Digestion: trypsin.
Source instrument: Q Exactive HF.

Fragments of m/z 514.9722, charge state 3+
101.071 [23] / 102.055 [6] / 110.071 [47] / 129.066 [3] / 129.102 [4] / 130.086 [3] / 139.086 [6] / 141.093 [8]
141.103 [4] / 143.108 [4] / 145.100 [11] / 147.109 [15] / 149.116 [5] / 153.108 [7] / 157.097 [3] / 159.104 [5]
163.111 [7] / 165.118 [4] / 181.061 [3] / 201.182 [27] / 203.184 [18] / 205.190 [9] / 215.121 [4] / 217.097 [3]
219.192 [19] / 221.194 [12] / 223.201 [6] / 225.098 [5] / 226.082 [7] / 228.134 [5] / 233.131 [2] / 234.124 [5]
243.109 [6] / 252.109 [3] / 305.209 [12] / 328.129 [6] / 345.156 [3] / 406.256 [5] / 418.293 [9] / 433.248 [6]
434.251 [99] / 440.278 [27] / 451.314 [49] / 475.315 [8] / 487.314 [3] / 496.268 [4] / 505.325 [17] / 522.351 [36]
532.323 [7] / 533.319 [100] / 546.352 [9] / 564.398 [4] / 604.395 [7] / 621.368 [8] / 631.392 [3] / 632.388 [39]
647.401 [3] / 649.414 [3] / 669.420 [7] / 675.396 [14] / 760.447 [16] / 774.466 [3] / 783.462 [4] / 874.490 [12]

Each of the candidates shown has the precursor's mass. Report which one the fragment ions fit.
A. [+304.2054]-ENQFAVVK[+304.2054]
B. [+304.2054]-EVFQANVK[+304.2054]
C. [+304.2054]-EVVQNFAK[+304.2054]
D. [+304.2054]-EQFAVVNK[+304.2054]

C; [+304.2054]-EVVQNFAK[+304.2054]. Looking at matched b and y ions, we get 2 for A, 3 for B, 9 for C and 2 for D.

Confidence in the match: 99%
Assignments: 101.071 [Imm-Q], 102.055 [Imm-E], 228.134 [int(VQ)], 243.109 [int(QN)], 305.209 [whole tag], 406.256 [a1], 434.251 [b1], 451.314 [y1], 505.325 [a2], 522.351 [y2], 533.319 [b2], 604.395 [a3], 632.388 [b3], 669.420 [y3], 760.447 [b4], 783.462 [y4], 874.490 [b5]